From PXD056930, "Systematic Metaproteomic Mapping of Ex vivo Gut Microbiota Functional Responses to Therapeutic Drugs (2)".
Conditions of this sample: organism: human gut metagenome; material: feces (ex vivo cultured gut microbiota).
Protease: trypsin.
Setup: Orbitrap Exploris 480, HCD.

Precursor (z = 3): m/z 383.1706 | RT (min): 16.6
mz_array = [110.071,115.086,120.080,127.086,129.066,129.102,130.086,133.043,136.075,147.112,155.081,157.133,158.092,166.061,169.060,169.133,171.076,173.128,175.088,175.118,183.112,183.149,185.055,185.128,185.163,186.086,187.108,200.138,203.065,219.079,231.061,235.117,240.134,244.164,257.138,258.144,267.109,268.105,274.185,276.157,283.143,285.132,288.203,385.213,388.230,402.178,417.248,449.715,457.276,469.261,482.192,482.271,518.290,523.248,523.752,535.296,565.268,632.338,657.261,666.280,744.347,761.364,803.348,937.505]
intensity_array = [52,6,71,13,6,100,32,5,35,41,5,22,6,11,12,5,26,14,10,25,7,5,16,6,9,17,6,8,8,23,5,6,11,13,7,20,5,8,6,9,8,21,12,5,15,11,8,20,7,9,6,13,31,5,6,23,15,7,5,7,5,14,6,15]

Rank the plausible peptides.
1. LAC[Carbamidomethyl]HDFC[Carbamidomethyl]PK: 98%

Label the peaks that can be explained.
- 110.071: imm. H
- 120.080: imm. F
- 129.102: y1-H2O
- 130.086: y1-NH3
- 133.043: imm. C(cam)
- 147.112: y1
- 157.133: a2
- 185.128: b2
- 244.164: y2
- 402.178: y6^2
- 482.192: y7^2
- 666.280: y5
- 803.348: y6

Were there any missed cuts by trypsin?
No missed sites.